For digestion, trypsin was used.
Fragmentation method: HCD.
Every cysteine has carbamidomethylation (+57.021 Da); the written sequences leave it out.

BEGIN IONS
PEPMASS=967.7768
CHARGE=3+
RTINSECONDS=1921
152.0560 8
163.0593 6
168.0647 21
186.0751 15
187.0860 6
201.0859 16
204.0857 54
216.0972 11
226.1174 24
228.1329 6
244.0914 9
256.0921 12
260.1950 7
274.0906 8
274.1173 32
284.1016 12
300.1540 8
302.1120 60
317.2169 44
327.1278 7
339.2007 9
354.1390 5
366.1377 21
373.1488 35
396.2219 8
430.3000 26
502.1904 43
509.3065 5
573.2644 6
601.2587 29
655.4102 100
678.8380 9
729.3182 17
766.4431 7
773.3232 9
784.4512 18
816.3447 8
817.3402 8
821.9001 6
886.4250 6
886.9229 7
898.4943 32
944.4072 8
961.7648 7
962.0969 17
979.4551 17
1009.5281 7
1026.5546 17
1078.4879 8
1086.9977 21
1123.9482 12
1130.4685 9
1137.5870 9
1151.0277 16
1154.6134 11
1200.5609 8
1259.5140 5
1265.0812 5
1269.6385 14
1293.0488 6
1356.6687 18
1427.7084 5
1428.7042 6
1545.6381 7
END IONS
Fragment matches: 201.09 (int AE), 216.10 (int QS), 226.12 (int PQ), 228.13 (int VQ), 244.09 (int DQ), 260.20 (y2), 274.12 (a2), 284.10 (b2-18), 300.15 (int AEV), 302.11 (b2), 317.22 (y3), 339.20 (int PQL), 373.15 (b3), 396.22 (int PQLG), 430.30 (y4), 502.19 (b4), 509.31 (int PQLGL), 573.26 (a5), 601.26 (b5), 655.41 (y6), 678.84 (y12^2+), 729.32 (b6), 766.44 (y7-18), 784.45 (y7), 816.34 (b7), 821.90 (y15^2+), 886.43 (y16^2+), 886.92 (y16^2+ 13C), 898.49 (y8), 944.41 (b8), 961.76 (prec-18^3+), 962.10 (prec-17^3+), 979.46 (y18^2+), 1009.53 (y9-17), 1026.55 (y9), 1078.49 (y20-17^2+), 1087.00 (y20^2+), 1130.47 (b10), 1137.59 (y10-17), 1151.03 (y21^2+), 1154.61 (y10), 1200.56 (y22^2+), 1259.51 (b11), 1265.08 (y23^2+), 1269.64 (y11), 1356.67 (y12), 1427.71 (y13), 1428.70 (y13 13C), 1545.64 (b14)
Putative peptide: DWAEVQSQGEETNASDQQNEPQLGLK
Assignment confidence: 99%
Alternatives: none close
PTMs: none
Chemical formula: C120H185N35O49
Monoisotopic mass: 2900.3060 Da
Error: +0.9 ppm
Bond coverage: 20 of 25
Cleavage: one end was not made by the enzyme
Order not fixed by the main ion series: D1-W2, G9-E10, T12-N13, P21-Q22, L25-K26